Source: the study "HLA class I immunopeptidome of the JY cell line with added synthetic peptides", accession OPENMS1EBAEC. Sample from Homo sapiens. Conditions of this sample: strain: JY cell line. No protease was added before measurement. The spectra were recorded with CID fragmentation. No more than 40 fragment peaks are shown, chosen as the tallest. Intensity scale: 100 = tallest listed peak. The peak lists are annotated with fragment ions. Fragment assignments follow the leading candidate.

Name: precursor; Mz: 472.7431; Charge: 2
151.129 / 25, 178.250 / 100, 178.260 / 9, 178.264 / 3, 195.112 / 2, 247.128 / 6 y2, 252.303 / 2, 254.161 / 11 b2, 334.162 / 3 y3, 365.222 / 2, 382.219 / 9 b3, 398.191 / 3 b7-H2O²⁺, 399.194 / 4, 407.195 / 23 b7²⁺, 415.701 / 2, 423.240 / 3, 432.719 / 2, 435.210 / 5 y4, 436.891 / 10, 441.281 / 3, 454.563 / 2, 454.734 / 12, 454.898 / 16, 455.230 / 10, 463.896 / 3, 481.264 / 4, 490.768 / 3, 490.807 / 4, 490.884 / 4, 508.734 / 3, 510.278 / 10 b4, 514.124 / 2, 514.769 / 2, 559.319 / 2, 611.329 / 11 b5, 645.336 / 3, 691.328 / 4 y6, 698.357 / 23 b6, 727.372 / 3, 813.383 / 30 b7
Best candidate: RPQQTSDL
P(correct): 0.99
PTMs: none
Formula: C38H65N13O15
Calculated mass: 943.4723 Da
Intensity explained: 36%
Backbone bonds with an ion: 6 of 7
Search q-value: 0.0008
Source protein: Holliday junction recognition protein (HJURP, Q8NCD3)
Protein positions: 535-542
Measured neutral mass: 943.472 Da